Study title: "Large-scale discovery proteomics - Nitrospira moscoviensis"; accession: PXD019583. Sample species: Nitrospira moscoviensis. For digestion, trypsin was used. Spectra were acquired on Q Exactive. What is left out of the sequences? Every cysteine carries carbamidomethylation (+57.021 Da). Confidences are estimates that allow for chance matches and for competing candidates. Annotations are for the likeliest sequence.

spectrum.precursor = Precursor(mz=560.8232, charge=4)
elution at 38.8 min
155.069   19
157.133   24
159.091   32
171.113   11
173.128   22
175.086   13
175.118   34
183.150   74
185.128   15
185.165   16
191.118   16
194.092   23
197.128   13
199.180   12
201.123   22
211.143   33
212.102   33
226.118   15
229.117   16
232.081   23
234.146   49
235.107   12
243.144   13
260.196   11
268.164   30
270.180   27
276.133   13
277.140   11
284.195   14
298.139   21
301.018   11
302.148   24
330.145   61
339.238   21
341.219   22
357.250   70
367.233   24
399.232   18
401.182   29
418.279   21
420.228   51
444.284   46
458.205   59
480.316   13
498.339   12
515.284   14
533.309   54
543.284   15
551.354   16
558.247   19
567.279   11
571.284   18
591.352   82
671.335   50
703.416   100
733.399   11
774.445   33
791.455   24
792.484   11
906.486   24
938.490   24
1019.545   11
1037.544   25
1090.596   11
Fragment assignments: 226.118: b2-NH3 | 243.144: b2 | 260.196: y2 | 268.164: internal GLP | 270.180: internal IGV | 284.195: internal VIA | 339.238: y3-H2O | 341.219: internal GVIA | 357.250: y3 | 367.233: internal PIGV | 444.284: y4 | 480.316: internal PIGVI | 551.354: internal PIGVIA | 558.247: b5 | 591.352: y5 | 671.335: b6 | 774.445: y7-NH3 | 791.455: y7 | 906.486: y8 | 938.490: b9 | 1019.545: b10-H2O | 1037.544: b10 | 1090.596: y10
Best candidate: NKEEGLPIGVIAIDSIFSPIK
Confidence in the match: 0.99
Alternatives: none close
PTMs: none
Elemental formula: C103H170N24O31
Calculated mass: 2239.2464 Da
Intensity explained: 37%
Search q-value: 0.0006
Source protein: DNA-directed RNA polymerase subunit alpha (rpoA, A0A0K2G9L2)
Position in protein: 159-179
Protein's organism: Nitrospira moscoviensis